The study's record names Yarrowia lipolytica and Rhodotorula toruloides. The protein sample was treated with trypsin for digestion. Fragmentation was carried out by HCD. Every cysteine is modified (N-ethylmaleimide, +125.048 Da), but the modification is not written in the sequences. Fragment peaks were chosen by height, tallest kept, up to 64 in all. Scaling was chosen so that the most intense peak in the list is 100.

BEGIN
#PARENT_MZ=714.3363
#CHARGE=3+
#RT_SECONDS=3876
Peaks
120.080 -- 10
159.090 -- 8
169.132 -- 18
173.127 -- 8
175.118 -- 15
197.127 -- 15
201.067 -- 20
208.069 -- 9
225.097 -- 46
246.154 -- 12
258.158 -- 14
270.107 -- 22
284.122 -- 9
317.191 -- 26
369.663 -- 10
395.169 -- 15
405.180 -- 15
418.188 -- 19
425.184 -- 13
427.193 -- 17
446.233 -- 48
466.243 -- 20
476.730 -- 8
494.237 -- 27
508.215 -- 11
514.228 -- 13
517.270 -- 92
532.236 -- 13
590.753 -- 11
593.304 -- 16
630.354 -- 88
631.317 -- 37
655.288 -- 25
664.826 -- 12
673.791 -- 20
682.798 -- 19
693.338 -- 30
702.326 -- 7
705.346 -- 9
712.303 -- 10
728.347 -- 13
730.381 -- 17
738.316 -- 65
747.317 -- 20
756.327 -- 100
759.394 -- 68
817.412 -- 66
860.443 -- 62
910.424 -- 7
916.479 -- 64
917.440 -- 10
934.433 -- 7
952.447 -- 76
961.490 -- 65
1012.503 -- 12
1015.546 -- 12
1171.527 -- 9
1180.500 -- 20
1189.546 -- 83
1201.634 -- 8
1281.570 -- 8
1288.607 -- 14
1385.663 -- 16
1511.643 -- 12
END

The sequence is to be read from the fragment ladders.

The precursor at m/z 714.3363 with charge 3+ has a neutral mass of 2139.987 Da.

y series, read from the C-terminus, starting from water plus a proton (19.018):
y1 175.118: +156.100 = R
y2 246.154: +71.036 = A
y3 317.191: +71.037 = A
y4 446.233: +129.042 = E
y5 517.270: +71.037 = A
y6 630.354: +113.084 = L/I
y7 759.394: +129.040 = E
y8 860.443: +101.049 = T
y9 961.490: +101.047 = T
y10 1189.546: +228.056 = C(+125.05)
y11 1288.607: +99.061 = V
y12 1385.663: +97.056 = P
How far from the last y ion to MH+? 755.33 = residues left unassigned

In the b series, reading runs from the N-terminus and begins at a proton (1.007):
b2 225.097: +224.090 = a mass that would fit H + S
b(n) 508.215: +283.118 = a mass that would fit P + W
b(n) 655.288: +147.073 = F
b(n) 756.327: +101.039 = T
b(n) 952.447: +196.120 = a mass that would fit P + V
b(n) 1180.500: +228.053 = C(+125.05)
b(n) 1511.643: +331.143 = residues left unassigned

These steps get as far as [224.090][283.118]FTPVCTTELAEAAR, leaving the gaps open. Read L as L or I.

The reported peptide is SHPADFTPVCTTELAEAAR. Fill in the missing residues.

The gap of 224.090 is SH, calculated 224.091.
The gap of 283.118 is PAD, calculated 283.117.
Its calculated mass is 2139.990 Da, and the precursor gives 2139.987.

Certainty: almost certain, 99%
Explained peaks: 120.080: imm. F; 169.132: internal PV-CO; 175.118: y1; 197.127: internal PV; 225.097: b2; 246.154: y2; 284.122: internal PAD; 317.191: y3; 369.663: b7-H2O^2; 418.188: b8-H2O^2; 425.184: internal PVC; 427.193: b8^2; 446.233: y4; 476.730: b9^2; 508.215: b5; 517.270: y5; 532.236: internal PADFT; 590.753: b10^2; 630.354: y6; 655.288: b6; 682.798: b12-H2O^2; 693.338: y12^2; 738.316: b7-H2O; 747.317: b13-H2O^2; 756.327: b7; 759.394: y7; 860.443: y8; 910.424: y16^2; 934.433: b9-H2O; 952.447: b9; 961.490: y9; 1171.527: y10-H2O; 1180.500: b10; 1189.546: y10; 1288.607: y11; 1385.663: y12; 1511.643: b13